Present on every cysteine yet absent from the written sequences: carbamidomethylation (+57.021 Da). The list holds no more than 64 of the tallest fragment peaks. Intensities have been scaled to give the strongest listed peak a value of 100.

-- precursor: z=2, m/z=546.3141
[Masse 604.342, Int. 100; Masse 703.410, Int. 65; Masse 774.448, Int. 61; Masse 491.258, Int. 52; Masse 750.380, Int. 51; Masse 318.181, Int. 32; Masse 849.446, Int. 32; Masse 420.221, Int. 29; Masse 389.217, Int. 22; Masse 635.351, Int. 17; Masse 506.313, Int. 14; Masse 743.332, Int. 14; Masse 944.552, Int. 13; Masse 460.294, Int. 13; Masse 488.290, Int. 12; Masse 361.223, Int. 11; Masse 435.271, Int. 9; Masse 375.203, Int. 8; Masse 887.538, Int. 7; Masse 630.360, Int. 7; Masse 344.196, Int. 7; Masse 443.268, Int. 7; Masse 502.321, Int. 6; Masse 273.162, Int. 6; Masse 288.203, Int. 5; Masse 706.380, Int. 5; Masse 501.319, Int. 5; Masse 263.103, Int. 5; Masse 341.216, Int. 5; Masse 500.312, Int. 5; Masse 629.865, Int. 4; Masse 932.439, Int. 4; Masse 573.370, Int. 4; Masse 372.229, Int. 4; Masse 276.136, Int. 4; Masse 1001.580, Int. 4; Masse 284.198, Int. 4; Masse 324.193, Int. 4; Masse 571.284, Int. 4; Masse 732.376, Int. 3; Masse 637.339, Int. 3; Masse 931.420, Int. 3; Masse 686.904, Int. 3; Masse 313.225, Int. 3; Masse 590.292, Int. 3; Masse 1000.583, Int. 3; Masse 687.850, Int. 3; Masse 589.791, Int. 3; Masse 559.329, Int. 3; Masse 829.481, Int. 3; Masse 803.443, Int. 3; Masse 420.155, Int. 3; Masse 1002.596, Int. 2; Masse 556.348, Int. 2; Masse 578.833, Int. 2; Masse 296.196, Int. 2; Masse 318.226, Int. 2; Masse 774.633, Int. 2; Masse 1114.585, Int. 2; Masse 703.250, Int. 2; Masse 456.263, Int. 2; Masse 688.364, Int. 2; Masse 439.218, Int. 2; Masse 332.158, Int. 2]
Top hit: FGLAVIAGSTR (prob. 0.99)
Modifications: none | Chemical formula: C49H82N14O14 | Theoretical neutral mass: 1090.6135 Da | Mass error: +0.1 ppm | Explained intensity: 59% | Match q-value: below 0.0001 | Species: Myxococcus xanthus
Fragment matches:
[Masse 604.342, Int. 100 (y6); Masse 703.410, Int. 65 (y7); Masse 774.448, Int. 61 (y8); Masse 491.258, Int. 52 (y5); Masse 750.380, Int. 51 (n/a); Masse 318.181, Int. 32 (b3); Masse 849.446, Int. 32 (n/a); Masse 420.221, Int. 29 (y4); Masse 389.217, Int. 22 (b4); Masse 635.351, Int. 17 (n/a); Masse 506.313, Int. 14 (n/a); Masse 743.332, Int. 14 (n/a); Masse 944.552, Int. 13 (y10); Masse 460.294, Int. 13 (a5); Masse 488.290, Int. 12 (b5); Masse 361.223, Int. 11 (a4); Masse 435.271, Int. 9 (n/a); Masse 375.203, Int. 8 (n/a); Masse 887.538, Int. 7 (y9); Masse 630.360, Int. 7 (n/a); Masse 344.196, Int. 7 (n/a); Masse 443.268, Int. 7 (n/a); Masse 502.321, Int. 6 (n/a); Masse 273.162, Int. 6 (n/a); Masse 288.203, Int. 5 (n/a); Masse 706.380, Int. 5 (n/a); Masse 501.319, Int. 5 (n/a); Masse 263.103, Int. 5 (n/a); Masse 341.216, Int. 5 (int. GLAV); Masse 500.312, Int. 5 (n/a); Masse 629.865, Int. 4 (n/a); Masse 932.439, Int. 4 (n/a); Masse 573.370, Int. 4 (n/a); Masse 372.229, Int. 4 (n/a); Masse 276.136, Int. 4 (n/a); Masse 1001.580, Int. 4 (n/a); Masse 284.198, Int. 4 (int. LAV); Masse 324.193, Int. 4 (n/a); Masse 571.284, Int. 4 (n/a); Masse 732.376, Int. 3 (n/a); Masse 637.339, Int. 3 (n/a); Masse 931.420, Int. 3 (n/a); Masse 686.904, Int. 3 (n/a); Masse 313.225, Int. 3 (n/a); Masse 590.292, Int. 3 (n/a); Masse 1000.583, Int. 3 (n/a); Masse 687.850, Int. 3 (n/a); Masse 589.791, Int. 3 (n/a); Masse 559.329, Int. 3 (n/a); Masse 829.481, Int. 3 (n/a); Masse 803.443, Int. 3 (n/a); Masse 420.155, Int. 3 (n/a); Masse 1002.596, Int. 2 (n/a); Masse 556.348, Int. 2 (n/a); Masse 578.833, Int. 2 (n/a); Masse 296.196, Int. 2 (n/a); Masse 318.226, Int. 2 (n/a); Masse 774.633, Int. 2 (n/a); Masse 1114.585, Int. 2 (n/a); Masse 703.250, Int. 2 (n/a); Masse 456.263, Int. 2 (n/a); Masse 688.364, Int. 2 (n/a); Masse 439.218, Int. 2 (n/a); Masse 332.158, Int. 2 (n/a)]

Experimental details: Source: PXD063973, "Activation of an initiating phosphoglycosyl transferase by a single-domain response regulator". Origin (species): Myxococcus xanthus DK 1622. Proteins were subjected to digestion with trypsin. Acquired on Orbitrap Exploris 480 with HCD.